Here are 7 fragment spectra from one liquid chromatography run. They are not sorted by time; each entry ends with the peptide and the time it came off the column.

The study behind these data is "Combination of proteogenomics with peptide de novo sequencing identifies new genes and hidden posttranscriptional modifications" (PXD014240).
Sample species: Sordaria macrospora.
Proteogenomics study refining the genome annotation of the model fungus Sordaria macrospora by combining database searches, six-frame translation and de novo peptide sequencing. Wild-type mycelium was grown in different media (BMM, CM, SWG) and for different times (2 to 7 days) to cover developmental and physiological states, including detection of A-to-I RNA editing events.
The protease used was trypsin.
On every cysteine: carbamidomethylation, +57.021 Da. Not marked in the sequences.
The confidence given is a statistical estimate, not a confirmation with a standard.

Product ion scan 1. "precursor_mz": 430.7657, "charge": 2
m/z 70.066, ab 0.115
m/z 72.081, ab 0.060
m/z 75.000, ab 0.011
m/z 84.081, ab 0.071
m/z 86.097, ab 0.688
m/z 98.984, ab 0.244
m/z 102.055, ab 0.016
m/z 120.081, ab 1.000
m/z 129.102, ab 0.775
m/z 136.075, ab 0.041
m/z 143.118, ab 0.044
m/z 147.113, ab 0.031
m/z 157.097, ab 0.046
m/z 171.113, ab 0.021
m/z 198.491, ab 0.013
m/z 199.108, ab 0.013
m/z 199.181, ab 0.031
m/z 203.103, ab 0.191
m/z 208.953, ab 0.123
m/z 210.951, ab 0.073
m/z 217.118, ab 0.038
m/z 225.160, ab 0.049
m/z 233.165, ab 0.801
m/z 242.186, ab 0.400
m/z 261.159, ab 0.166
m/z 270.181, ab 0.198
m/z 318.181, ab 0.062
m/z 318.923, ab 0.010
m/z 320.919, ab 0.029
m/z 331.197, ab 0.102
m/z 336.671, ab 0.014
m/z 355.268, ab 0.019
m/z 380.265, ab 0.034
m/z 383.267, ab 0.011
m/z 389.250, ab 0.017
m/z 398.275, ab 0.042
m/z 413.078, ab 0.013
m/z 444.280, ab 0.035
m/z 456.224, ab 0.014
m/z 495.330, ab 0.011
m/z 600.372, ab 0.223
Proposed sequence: FLGVLKPS, 0.95
Assigned peaks: 120.081 (F immonium), 233.165 (a2), 129.102 (int(GV-CO)), 86.097 (L/I immonium), 242.186 (int(LK)), 600.372 (y6), 270.181 (int(LGV)), 203.103 (y2), 261.159 (b2), 70.066 (P immonium), 331.197 (y3), 84.081 (K-NH3 immonium), 318.181 (b3), 72.081 (V immonium), 157.097 (int(GV)), 143.118 (int(LG-CO)), 398.275 (int(GVLK)), 444.280 (y4), 171.113 (int(LG)), 383.267 (int(LGVL))
Retention time: 44.4 min

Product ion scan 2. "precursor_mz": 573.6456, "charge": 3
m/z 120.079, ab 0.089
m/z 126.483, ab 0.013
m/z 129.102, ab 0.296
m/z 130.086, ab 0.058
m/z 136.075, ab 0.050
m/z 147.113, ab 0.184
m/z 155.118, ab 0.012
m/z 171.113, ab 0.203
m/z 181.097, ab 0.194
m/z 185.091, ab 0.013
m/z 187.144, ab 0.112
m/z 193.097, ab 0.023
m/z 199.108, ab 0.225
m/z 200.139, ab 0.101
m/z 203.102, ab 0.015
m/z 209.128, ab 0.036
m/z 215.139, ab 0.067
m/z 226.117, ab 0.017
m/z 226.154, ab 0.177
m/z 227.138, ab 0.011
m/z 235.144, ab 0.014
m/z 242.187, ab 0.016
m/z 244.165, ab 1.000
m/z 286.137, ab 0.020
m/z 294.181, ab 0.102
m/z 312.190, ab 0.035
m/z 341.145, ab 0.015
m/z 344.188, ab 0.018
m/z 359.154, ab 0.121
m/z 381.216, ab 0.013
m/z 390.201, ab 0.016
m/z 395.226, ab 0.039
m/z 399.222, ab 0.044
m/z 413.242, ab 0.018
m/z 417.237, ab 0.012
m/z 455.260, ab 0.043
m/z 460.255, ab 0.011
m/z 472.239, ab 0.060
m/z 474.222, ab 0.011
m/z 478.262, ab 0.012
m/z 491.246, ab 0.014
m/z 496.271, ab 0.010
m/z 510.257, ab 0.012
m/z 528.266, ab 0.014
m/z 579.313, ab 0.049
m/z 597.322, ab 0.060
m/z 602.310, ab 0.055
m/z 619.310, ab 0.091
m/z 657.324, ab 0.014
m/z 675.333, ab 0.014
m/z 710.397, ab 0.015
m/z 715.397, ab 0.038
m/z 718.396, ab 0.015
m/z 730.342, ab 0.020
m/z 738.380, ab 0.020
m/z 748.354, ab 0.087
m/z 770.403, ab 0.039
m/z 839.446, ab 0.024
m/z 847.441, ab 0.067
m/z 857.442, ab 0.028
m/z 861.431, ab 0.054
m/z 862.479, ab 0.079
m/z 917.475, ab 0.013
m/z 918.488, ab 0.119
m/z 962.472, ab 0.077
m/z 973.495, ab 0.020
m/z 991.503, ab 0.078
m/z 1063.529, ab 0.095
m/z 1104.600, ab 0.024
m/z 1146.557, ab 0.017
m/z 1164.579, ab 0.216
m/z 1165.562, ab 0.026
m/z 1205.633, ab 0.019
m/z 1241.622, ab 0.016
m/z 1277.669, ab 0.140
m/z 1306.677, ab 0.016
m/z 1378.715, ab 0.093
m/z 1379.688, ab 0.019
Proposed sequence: PTITTTIEFIKDDPK, 0.99
Assigned peaks: 244.165 (y2), 129.102 (y1-H2O), 199.108 (b2), 171.113 (a2), 181.097 (b2-H2O), 147.113 (y1), 226.154 (y2-H2O), 359.154 (int(KDD)), 187.144 (int(TI-CO)), 294.181 (b3-H2O), 120.079 (F immonium), 862.479 (y7), 991.503 (y8), 215.139 (int(TI)), 597.322 (b6-H2O), 472.239 (int(IKDD)), 130.086 (y1-NH3), 602.310 (y5), 395.226 (b4-H2O), 715.397 (y6), 312.190 (b3), 839.446 (b8-H2O), 1104.600 (y9), 973.495 (y8-H2O), 738.380 (b13++), 1205.633 (y10), 413.242 (b4), 242.187 (int(IK)), 390.201 (int(IEF)), 1306.677 (y11), 203.102 (int(TT)), 710.397 (b7-H2O), 491.246 (int(TIEF)), 185.091 (int(TT-H2O)), 417.237 (int(TITT)), 227.138 (y2-NH3), 474.222 (y4), 496.271 (b5-H2O)
Retention time: 54.2 min

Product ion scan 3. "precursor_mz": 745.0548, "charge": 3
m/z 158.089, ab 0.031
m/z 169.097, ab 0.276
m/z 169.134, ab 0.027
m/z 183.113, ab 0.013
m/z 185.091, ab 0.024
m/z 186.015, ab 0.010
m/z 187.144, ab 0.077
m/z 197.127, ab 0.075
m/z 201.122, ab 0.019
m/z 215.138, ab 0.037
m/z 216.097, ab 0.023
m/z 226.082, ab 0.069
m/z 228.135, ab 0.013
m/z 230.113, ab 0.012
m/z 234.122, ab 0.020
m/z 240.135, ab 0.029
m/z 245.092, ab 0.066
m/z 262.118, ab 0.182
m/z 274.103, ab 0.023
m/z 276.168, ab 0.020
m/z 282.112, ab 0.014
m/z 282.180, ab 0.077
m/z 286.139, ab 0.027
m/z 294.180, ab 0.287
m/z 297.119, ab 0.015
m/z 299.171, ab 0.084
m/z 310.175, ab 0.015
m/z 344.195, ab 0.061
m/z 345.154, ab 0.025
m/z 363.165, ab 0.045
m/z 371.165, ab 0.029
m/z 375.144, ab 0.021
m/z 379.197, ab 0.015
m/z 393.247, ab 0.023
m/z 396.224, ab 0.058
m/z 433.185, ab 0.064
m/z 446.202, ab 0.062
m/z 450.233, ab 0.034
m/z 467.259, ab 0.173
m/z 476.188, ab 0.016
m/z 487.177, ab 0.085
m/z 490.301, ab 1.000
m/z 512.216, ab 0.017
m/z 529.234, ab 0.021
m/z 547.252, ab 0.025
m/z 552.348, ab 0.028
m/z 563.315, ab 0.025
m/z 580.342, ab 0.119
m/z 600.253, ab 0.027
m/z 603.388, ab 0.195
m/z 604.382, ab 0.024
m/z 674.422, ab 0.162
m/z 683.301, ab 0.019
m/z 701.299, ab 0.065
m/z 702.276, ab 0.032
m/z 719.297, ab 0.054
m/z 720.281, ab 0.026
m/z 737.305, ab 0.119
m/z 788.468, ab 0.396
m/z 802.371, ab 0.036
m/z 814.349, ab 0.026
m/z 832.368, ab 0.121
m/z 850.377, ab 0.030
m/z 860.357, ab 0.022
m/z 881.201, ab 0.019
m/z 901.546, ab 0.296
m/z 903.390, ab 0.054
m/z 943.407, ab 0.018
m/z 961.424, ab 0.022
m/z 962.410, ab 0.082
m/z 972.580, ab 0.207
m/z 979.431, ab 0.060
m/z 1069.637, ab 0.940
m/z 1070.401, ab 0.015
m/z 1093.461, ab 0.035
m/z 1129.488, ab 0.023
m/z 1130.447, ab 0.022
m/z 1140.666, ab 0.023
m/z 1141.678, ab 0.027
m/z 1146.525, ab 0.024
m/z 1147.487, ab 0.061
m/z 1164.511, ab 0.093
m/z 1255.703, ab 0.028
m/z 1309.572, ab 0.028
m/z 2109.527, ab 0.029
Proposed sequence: FNTTTGDIENAPALNALPVFK, 0.99
Assigned peaks: 490.301 (y4), 1069.637 (y10), 788.468 (y7), 901.546 (y8), 294.180 (y2), 169.097 (int(AP)), 972.580 (y9), 603.388 (y5), 262.118 (b2), 467.259 (int(PALNA)), 674.422 (y6), 832.368 (b8-H2O), 580.342 (int(PALNAL)), 737.305 (b7), 1164.511 (b11), 299.171 (int(ALN)), 962.410 (b9-NH3), 282.180 (int(PAL)), 197.127 (y3++), 245.092 (b2-NH3), 446.202 (b4-H2O), 1147.487 (b11-NH3), 344.195 (int(PVF)), 979.431 (b9), 396.224 (int(PALN)), 719.297 (b7-H2O), 363.165 (b3), 1093.461 (b10), 850.377 (b8), 240.135 (int(APA)), 1141.678 (y11 iso1), 286.139 (int(GDI)), 720.281 (b7-NH3), 547.252 (b5-H2O), 345.154 (b3-H2O), 216.097 (int(NT)), 393.247 (y3), 1140.666 (y11), 274.103 (int(TGD)), 961.424 (b9-H2O), 276.168 (y2-H2O), 234.122 (a2), 228.135 (int(LN))
Retention time: 82.6 min

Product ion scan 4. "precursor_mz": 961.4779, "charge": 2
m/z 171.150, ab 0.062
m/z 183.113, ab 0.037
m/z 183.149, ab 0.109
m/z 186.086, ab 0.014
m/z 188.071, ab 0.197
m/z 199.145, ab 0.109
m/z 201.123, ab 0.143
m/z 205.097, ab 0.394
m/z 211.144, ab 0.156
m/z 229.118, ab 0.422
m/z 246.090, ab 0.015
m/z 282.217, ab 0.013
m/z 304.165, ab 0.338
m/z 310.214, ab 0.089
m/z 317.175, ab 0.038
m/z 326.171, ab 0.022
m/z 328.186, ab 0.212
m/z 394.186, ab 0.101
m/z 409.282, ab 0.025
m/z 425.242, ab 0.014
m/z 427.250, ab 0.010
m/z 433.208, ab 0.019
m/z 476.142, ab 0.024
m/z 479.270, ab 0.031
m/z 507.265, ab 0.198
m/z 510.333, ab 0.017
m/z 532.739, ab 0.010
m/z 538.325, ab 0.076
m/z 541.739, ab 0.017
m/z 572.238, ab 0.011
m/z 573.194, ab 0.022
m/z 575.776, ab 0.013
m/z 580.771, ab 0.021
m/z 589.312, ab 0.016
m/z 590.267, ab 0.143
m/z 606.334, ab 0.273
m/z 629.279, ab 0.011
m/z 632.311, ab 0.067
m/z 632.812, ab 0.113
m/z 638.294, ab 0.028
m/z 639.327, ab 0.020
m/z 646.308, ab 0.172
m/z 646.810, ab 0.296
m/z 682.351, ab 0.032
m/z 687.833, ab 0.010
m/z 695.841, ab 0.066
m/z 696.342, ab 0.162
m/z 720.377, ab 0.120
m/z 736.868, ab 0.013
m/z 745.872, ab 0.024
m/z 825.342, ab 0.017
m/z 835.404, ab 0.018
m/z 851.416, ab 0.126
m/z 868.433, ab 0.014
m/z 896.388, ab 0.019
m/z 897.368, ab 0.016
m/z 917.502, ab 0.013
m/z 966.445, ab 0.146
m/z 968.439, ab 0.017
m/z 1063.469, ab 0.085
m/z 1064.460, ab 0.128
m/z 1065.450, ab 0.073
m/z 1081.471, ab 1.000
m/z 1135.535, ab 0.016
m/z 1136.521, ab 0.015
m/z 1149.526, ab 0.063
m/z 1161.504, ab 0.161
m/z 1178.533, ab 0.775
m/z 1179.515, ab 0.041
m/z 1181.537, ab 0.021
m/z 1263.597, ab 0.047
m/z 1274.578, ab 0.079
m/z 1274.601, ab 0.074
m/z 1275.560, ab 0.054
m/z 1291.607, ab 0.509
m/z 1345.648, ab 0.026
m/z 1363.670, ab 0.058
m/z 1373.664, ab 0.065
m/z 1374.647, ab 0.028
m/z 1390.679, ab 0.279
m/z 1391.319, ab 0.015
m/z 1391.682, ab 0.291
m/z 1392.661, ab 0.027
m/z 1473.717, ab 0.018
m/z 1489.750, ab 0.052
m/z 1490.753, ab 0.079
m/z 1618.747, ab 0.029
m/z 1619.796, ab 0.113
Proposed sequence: NAAHLVNMDDPLVVEVW, 0.99
Assigned peaks: 1081.471 (b10), 1178.533 (b11), 1291.607 (b12), 229.118 (int(VE)), 205.097 (y1), 304.165 (y2), 1391.682 (b13 iso1), 1390.679 (b13), 606.334 (b6), 328.186 (int(VVE)), 507.265 (b5), 646.308 (b12++), 1161.504 (b11-NH3), 211.144 (int(PL)), 966.445 (b9), 201.123 (int(VE-CO)), 851.416 (b8), 720.377 (b7), 199.145 (int(VV)), 183.149 (int(PL-CO)), 394.186 (b4), 310.214 (int(PLV)), 1063.469 (b10-H2O), 1490.753 (b14 iso1), 1274.578 (b12-NH3), 538.325 (int(PLVVE)), 695.841 (b13++), 171.150 (int(VV-CO)), 1489.750 (b14), 479.270 (a5), 409.282 (int(PLVV)), 476.142 (int(NMDD)), 326.171 (int(DPL)), 433.208 (y3), 589.312 (b6-NH3), 246.090 (int(NM)), 186.086 (b2), 425.242 (int(DPLV)), 736.868 (b14-NH3++)
Retention time: 88.0 min

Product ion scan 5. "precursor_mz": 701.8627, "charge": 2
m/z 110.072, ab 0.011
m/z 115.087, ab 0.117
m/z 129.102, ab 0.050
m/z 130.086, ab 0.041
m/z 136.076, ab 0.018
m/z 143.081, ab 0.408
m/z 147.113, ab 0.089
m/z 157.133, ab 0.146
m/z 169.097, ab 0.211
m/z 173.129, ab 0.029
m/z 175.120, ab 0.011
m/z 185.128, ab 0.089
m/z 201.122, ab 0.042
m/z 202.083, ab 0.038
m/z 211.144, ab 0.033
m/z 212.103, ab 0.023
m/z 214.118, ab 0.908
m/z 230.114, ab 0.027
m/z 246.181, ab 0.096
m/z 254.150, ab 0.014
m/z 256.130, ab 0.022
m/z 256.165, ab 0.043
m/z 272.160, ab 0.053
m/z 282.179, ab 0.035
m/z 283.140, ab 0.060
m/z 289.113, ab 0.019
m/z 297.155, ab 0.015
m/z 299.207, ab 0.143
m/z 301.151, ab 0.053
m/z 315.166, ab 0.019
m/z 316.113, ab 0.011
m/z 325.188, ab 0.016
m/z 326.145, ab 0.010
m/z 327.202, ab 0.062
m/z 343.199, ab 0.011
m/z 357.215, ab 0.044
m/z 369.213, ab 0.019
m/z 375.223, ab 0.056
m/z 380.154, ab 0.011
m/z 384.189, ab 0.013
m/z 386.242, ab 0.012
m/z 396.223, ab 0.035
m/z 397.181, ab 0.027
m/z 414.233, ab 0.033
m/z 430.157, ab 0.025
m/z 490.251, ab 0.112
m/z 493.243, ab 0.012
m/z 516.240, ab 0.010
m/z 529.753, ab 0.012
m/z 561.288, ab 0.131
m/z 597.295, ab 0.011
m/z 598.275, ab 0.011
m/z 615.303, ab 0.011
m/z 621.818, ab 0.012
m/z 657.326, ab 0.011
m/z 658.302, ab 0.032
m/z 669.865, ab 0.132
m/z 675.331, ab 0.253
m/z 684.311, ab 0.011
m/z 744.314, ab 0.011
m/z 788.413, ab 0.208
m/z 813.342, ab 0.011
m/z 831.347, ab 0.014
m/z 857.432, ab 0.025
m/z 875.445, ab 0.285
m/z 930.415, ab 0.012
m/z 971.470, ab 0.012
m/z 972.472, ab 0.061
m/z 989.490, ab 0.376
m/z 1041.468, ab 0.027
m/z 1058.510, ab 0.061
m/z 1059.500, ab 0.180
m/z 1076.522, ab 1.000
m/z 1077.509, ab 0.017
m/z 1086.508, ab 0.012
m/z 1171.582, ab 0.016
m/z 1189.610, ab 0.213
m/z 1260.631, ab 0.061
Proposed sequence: AAALSNSLNADEVK, 0.99
Assigned peaks: 1076.522 (y10), 214.118 (b3), 143.081 (b2), 989.490 (y9), 875.445 (y8), 675.331 (y6), 1189.610 (y11), 788.413 (y7), 1059.500 (y10-NH3), 157.133 (int(AL-CO)), 299.207 (a4), 561.288 (y5), 115.087 (a2), 490.251 (y4), 246.181 (y2), 185.128 (int(AL)), 147.113 (y1), 327.202 (b4), 1260.631 (y12), 1058.510 (y10-H2O), 375.223 (y3), 272.160 (int(ALS)), 129.102 (y1-H2O), 357.215 (y3-H2O), 256.165 (int(AAL)), 201.122 (int(LS)), 130.086 (y1-NH3), 202.083 (int(SN)), 396.223 (b5-H2O), 414.233 (b5), 658.302 (y6-NH3), 173.129 (int(LS-CO)), 430.157 (int(NADE)), 857.432 (y8-H2O), 315.166 (int(LSN)), 289.113 (int(SNS)), 1171.582 (y11-H2O), 297.155 (int(LSN-H2O)), 254.150 (int(ALS-H2O)), 971.470 (y9-H2O), 529.753 (y10-H2O++), 621.818 (y12-H2O++), 386.242 (a5), 657.326 (y6-H2O), 316.113 (int(ADE)), 615.303 (b7), 343.199 (int(AALS)), 597.295 (b7-H2O)
Retention time: 31.8 min

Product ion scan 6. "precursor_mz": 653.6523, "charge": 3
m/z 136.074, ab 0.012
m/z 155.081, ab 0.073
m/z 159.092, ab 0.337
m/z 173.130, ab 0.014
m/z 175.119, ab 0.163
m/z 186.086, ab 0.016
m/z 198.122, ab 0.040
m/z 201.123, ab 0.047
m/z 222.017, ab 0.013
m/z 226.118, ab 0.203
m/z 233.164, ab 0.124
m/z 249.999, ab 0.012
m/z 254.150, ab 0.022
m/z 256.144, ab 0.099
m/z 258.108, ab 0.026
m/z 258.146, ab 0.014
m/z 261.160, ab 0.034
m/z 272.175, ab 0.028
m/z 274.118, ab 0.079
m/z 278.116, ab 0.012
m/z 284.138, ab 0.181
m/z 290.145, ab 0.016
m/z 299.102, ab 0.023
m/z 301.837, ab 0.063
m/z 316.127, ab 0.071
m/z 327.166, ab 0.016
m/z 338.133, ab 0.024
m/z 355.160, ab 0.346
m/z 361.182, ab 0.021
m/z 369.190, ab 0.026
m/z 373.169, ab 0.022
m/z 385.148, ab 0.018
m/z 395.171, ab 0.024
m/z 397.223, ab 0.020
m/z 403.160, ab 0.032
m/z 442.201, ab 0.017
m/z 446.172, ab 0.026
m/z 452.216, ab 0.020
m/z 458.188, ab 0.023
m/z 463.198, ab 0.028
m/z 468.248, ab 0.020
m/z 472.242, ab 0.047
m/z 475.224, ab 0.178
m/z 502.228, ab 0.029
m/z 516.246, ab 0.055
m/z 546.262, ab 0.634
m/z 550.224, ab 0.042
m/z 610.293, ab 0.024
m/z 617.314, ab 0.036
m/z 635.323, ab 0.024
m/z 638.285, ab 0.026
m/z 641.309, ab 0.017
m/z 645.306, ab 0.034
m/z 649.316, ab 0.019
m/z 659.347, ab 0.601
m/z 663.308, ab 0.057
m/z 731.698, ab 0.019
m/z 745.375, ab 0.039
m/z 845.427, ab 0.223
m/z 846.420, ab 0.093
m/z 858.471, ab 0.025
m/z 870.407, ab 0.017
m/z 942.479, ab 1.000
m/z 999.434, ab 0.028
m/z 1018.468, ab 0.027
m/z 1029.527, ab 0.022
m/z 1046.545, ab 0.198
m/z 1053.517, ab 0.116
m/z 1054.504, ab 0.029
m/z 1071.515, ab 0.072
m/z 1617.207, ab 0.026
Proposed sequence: LSWEFPQEPWLANADR, 0.99
Assigned peaks: 942.479 (y8), 546.262 (y5), 659.347 (y6), 355.160 (int(PQE)), 159.092 (W immonium), 845.427 (y7), 226.118 (int(PQ)), 284.138 (int(PW)), 475.224 (y4), 175.119 (y1), 1053.517 (y9-H2O), 256.144 (int(PW-CO)), 274.118 (int(SW)), 1071.515 (y9), 316.127 (int(WE)), 663.308 (b5), 516.246 (b4), 201.123 (b2), 198.122 (int(PQ-CO)), 645.306 (b5-H2O), 403.160 (int(SWE)), 502.228 (int(EFPQ)), 1054.504 (y9-NH3), 463.198 (int(WEF)), 369.190 (b3-H2O), 258.108 (int(QE)), 361.182 (y3), 452.216 (int(PQEP)), 397.223 (int(PWL)), 385.148 (int(SWE-H2O)), 870.407 (b7-H2O), 290.145 (y2), 186.086 (int(AN)), 173.130 (a2)
Retention time: 85.7 min

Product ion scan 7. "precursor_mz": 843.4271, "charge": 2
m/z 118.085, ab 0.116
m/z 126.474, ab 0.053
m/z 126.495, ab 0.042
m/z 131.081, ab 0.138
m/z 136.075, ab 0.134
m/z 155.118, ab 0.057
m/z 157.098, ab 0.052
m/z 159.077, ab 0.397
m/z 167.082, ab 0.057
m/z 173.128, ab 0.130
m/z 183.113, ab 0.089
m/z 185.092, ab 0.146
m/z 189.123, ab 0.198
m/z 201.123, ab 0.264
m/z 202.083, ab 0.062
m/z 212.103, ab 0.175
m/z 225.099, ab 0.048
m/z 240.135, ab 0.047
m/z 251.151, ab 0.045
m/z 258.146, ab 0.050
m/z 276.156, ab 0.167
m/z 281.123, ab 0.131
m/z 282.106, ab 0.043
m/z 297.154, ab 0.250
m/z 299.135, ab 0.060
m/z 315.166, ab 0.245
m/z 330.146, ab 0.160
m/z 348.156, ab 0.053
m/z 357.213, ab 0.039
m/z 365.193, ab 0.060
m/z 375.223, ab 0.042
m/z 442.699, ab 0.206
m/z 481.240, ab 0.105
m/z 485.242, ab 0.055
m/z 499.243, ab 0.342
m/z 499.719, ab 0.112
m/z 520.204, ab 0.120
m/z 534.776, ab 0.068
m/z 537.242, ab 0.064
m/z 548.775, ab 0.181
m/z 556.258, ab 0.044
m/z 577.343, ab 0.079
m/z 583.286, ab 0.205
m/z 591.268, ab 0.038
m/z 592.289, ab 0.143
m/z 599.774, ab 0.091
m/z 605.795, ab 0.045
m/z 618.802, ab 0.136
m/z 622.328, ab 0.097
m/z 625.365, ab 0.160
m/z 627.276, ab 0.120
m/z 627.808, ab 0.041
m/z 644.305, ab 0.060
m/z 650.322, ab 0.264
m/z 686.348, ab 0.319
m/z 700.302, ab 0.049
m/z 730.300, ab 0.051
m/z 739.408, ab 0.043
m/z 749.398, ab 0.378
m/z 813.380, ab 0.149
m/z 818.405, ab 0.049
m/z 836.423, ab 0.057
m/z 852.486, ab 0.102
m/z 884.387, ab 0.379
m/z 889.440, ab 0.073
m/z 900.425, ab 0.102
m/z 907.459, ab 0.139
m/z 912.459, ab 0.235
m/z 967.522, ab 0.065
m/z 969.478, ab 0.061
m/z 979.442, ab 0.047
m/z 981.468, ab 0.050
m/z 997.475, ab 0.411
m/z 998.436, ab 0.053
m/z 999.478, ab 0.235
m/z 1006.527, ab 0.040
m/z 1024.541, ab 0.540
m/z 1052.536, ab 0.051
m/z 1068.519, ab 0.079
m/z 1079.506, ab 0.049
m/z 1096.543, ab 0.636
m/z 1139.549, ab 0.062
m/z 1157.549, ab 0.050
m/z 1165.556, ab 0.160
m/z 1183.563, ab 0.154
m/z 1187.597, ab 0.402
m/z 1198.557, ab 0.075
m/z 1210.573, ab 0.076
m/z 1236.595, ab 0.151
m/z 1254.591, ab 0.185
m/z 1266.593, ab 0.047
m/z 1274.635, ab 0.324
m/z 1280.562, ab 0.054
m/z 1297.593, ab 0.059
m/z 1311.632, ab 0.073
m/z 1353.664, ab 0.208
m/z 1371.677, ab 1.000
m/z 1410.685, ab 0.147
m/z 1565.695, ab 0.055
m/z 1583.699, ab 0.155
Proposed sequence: LSNPSYGDLNHLVSAV, 0.99
Assigned peaks: 1371.677 (y13), 1024.541 (y10), 1187.597 (y11), 159.077 (int(SA)), 499.243 (b5), 1274.635 (y12), 686.348 (y13++), 201.123 (b2), 297.154 (b3-H2O), 315.166 (b3), 1353.664 (y13-H2O), 189.123 (y2), 212.103 (int(NP)), 276.156 (y3), 330.146 (int(PSY-H2O)), 625.365 (y6), 1410.685 (b13), 185.092 (int(PS)), 131.081 (int(SA-CO)), 136.075 (Y immonium), 281.123 (int(SNP-H2O)), 173.128 (a2), 520.204 (int(PSYGD)), 118.085 (y1), 481.240 (b5-H2O), 852.486 (y8), 599.774 (b11++), 183.113 (b2-H2O), 1198.557 (b11), 1311.632 (b12), 967.522 (y9), 202.083 (int(SN)), 365.193 (int(LNH)), 644.305 (b6-H2O), 299.135 (int(SNP)), 167.082 (int(PS-H2O)), 348.156 (int(PSY)), 157.098 (int(PS-CO)), 258.146 (y3-H2O), 251.151 (int(HL)), 739.408 (y7), 375.223 (y4), 1006.527 (y10-H2O), 357.213 (y4-H2O), 591.268 (b11-NH3++)
Retention time: 67.8 min